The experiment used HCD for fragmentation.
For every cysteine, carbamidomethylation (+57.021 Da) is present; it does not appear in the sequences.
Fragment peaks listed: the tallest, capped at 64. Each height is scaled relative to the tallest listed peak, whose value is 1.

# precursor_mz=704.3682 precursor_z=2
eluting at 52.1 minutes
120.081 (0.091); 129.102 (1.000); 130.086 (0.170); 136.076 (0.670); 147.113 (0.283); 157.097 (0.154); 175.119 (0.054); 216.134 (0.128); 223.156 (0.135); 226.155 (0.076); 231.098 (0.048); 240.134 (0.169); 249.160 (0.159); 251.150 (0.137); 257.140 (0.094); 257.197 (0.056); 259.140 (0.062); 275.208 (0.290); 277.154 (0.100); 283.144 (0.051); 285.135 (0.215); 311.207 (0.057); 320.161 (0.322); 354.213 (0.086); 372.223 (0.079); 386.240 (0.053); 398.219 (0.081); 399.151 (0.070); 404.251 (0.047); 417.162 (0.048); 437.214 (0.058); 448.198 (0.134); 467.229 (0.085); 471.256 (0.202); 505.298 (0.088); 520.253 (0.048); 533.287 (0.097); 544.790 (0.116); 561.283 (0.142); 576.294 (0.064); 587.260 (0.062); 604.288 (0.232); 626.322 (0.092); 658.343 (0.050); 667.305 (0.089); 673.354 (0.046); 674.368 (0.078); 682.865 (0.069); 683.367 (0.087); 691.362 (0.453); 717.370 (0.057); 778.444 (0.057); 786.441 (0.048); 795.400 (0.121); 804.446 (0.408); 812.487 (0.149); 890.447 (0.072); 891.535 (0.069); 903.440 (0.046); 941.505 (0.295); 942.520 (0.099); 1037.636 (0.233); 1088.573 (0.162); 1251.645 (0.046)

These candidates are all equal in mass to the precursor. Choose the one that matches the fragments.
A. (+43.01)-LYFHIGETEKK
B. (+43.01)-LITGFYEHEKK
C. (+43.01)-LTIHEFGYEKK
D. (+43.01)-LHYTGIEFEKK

Choose A, (+43.01)-LYFHIGETEKK. b and y ions with a match: 18 for A, 6 for B, 6 for C and 6 for D.

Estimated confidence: 0.99
Peak assignments: {"immonium F": 120.081, "a1": 129.102, "y1-NH3": 130.086, "immonium Y": 136.076, "y1": 147.113, "b1": 157.097, "int. HI-CO": 223.156, "int. ET": 231.098, "int. HI": 251.150, "int. FH-CO": 257.140, "y2-H2O": 257.197, "y2": 275.208, "int. FH": 285.135, "b2": 320.161, "y3-H2O": 386.240, "int. FHI": 398.219, "y3": 404.251, "int. GETE": 417.162, "int. HIGE": 437.214, "int. YFH": 448.198, "b3": 467.229, "y8^2": 471.256, "y4": 505.298, "y9^2": 544.790, "int. YFHI": 561.283, "a4": 576.294, "b4": 604.288, "y10^2": 626.322, "y6-H2O": 673.354, "y6": 691.362, "b5": 717.370, "y7-H2O": 786.441, "y7": 804.446, "b7": 903.440, "y8": 941.505, "y9": 1088.573, "y10": 1251.645}